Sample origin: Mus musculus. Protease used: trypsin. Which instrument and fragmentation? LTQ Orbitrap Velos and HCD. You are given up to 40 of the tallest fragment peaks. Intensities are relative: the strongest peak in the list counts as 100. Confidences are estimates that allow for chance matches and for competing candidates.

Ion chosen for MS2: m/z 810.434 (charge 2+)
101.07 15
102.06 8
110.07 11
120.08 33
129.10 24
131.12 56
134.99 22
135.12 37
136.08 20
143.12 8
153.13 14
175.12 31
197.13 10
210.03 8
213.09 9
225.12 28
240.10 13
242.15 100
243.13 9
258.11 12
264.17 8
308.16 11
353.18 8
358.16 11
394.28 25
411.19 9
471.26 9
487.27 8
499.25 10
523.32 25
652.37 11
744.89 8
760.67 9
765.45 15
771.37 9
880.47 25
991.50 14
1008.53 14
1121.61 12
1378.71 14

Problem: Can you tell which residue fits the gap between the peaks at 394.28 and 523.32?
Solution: The interval measures 129.04 and matches glutamate (E), residue mass 129.04.

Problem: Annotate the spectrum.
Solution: 153.13 = y1; 394.28 = y3; 523.32 = y4; 652.37 = y5; 765.45 = y6; 880.47 = y7; 1008.53 = y8; 1121.61 = y9; 1378.71 = y11; 242.15 = b2; 499.25 = b4; 135.12 = y1-H2O; 264.17 = y2-NH3; 991.50 = y8-NH3; 744.89 = y12-H2O++; 225.12 = b2-NH3; 353.18 = b3-H2O; 471.26 = a4; 240.10 = int QE-H2O; 243.13 = int LE; 258.11 = int QE; 358.16 = int DLE; 101.07 = immonium Q; 102.06 = immonium E

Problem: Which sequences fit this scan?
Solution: LQEQLQDLEELQK[Label:13C(6)], 99%

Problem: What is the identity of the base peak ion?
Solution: Peak m/z 242.15 -> b2: the first 2 residues (LQ), charge 1+.

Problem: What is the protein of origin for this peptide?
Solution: Nuclear mitotic apparatus protein 1 (Numa1, E9Q7G0), residues 1613 to 1625.